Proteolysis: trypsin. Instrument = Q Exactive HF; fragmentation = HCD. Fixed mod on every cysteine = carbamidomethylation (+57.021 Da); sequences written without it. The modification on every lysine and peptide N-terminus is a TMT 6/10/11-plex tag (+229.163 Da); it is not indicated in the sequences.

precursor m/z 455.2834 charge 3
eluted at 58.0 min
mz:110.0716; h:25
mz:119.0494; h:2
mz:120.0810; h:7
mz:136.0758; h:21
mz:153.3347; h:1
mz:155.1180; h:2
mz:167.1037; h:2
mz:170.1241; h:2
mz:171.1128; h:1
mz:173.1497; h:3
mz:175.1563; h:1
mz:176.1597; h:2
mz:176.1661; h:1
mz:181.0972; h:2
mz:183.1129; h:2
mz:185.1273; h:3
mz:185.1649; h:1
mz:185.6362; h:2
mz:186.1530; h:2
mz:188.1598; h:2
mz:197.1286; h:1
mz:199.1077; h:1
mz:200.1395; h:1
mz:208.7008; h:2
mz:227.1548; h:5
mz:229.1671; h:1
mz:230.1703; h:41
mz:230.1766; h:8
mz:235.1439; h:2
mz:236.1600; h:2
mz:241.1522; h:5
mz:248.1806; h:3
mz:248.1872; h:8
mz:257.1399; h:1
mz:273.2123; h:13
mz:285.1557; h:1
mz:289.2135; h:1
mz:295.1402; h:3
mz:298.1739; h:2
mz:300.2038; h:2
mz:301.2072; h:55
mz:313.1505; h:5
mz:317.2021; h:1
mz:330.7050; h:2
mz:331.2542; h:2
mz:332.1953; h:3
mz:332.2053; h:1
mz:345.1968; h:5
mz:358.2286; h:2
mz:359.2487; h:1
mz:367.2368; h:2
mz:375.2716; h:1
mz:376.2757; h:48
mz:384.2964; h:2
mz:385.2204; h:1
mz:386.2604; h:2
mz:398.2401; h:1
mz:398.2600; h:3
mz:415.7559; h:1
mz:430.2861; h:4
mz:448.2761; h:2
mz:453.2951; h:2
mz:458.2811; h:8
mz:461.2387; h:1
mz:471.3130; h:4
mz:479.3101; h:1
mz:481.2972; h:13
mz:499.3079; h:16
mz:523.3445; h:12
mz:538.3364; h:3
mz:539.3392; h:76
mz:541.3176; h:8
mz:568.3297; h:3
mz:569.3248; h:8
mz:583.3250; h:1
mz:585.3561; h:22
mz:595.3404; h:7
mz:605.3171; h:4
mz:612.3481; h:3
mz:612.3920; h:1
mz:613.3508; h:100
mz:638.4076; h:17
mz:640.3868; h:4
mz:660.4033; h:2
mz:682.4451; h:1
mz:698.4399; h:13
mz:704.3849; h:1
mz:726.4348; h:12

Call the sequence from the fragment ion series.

Charge 3+ and m/z 455.2834 put the neutral mass of the precursor at 1362.828 Da.

y series | from C-terminus | start H2O + H+ (19.018):
y1 376.2757: +357.2579 = K(+229.16)
y2 539.3392: +163.0635 = Y
y3 638.4076: +99.0684 = V
Interval from the last y ion to the full peptide (MH+): 725.43 = a stretch that the mass alone does not identify

With a proton (1.007) as the starting point, the b ladder from the N-terminus reads:
b1 301.2072: +300.1999 = A with the terminal +229.16
b2 398.2600: +97.0528 = P
b3 499.3079: +101.0479 = T
b4 613.3508: +114.0429 = N
b5 726.4348: +113.0840 = L/I
Going from the last b ion to the whole peptide (MH+ minus water): 619.39 = a stretch that the mass alone does not identify

The peptide assignment is APTNIVYK, for which the calculated mass is 1362.828 Da. Note that the steps do not separate L from I.

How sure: 99%
Labelled peaks: [(613.3508, "b4"), (539.3392, "y2"), (301.2072, "b1"), (376.2757, "y1"), (230.1703, "cleaved tag"), (585.3561, "a4"), (136.0758, "imm Y"), (638.4076, "y3"), (499.3079, "b3"), (273.2123, "a1"), (698.4399, "a5"), (481.2972, "b3-H2O"), (726.4348, "b5"), (595.3404, "b4-H2O"), (313.1505, "internal-PTN"), (471.3130, "a3"), (295.1402, "internal-PTN-H2O"), (398.2600, "b2"), (181.0972, "internal-PT-H2O"), (359.2487, "y1-NH3"), (199.1077, "internal-PT"), (171.1128, "internal-PT-CO")]